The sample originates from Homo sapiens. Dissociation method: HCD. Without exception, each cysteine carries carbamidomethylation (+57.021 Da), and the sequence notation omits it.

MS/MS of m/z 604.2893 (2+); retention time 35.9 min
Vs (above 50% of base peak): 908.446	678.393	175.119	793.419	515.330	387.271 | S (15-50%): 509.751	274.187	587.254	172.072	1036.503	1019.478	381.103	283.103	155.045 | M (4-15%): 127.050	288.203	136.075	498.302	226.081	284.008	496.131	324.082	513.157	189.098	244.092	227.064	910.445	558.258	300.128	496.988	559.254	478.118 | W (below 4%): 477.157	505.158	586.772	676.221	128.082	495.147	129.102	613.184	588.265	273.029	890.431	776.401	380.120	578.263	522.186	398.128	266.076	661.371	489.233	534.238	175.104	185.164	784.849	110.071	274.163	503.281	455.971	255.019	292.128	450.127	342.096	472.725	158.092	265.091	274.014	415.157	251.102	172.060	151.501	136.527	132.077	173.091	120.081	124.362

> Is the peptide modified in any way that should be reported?
Modifications to report: none.

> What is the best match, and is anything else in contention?
GNQDDYQLVR [confident, 99%]

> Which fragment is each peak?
[(175.12, "y1"), (274.19, "y2"), (387.27, "y3"), (515.33, "y4"), (678.39, "y5"), (793.42, "y6"), (908.45, "y7"), (1036.50, "y8"), (172.07, "b2"), (300.13, "b3"), (415.16, "b4"), (158.09, "y1-NH3"), (498.30, "y4-NH3"), (661.37, "y5-NH3"), (890.43, "y7-H2O"), (1019.48, "y8-NH3"), (509.75, "y8-H2O(2+)"), (155.05, "b2-NH3"), (283.10, "b3-NH3"), (398.13, "b4-NH3"), (513.16, "b5-NH3"), (676.22, "b6-NH3"), (244.09, "internal-QD"), (292.13, "internal-YQ"), (522.19, "internal-QDDY"), (136.08, "Y immonium")]

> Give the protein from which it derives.
Casein kinase II subunit alpha (CSNK2A1, P68400), residues 34 to 43 (other genes whose proteins hold it: 2).

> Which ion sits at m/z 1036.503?
For m/z 1036.503, the assignment is y8: the last 8 residues (QDDYQLVR), charge 1+.